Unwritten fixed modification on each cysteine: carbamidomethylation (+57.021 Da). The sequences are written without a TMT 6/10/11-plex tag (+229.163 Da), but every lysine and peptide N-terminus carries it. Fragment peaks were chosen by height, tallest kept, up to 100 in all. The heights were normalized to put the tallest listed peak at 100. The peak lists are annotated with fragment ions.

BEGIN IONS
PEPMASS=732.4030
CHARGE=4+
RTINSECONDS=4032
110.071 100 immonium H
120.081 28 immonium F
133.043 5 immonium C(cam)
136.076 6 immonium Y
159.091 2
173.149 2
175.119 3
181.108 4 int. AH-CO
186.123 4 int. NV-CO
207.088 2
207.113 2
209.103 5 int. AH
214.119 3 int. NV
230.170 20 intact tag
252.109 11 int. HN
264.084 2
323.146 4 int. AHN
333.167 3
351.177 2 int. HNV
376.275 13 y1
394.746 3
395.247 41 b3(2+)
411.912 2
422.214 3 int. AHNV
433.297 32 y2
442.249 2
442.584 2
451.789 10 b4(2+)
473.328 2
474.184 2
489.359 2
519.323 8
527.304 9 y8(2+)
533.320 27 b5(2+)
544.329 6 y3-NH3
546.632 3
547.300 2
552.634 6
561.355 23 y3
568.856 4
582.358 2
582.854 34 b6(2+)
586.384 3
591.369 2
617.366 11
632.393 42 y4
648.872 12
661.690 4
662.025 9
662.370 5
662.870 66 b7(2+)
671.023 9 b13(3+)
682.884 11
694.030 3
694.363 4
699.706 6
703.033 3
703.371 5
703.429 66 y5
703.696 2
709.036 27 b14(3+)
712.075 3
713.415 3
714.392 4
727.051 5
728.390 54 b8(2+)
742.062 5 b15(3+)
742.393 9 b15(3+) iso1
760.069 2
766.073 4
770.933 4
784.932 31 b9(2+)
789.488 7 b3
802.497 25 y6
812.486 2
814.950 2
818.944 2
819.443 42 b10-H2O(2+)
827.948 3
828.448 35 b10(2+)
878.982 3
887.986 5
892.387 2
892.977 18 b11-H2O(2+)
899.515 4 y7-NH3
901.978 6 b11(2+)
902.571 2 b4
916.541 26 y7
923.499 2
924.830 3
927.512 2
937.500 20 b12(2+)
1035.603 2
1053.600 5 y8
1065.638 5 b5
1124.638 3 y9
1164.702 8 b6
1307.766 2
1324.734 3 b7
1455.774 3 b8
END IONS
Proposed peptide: KSDIYVCMISFAHNVAAQGK (confident, 99%)
Mods: only the fixed ones
Precursor mass error: +0.5 ppm
Share of listed intensity explained: 82%
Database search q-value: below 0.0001
Neutral mass: 2925.583 Da

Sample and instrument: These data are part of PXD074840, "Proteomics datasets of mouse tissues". Material from Mus musculus was analysed. Tissue lysis in RIPA, acetone precipitation, trypsin digestion, TMT11plex labelling, ZIC-HILIC glycopeptide enrichment; Vanquish Neo nanoLC, Orbitrap Exploris 240, DDA stepped HCD. The proteins underwent trypsin digestion. Fragmentation was carried out by HCD, with Orbitrap Exploris 240 as the instrument.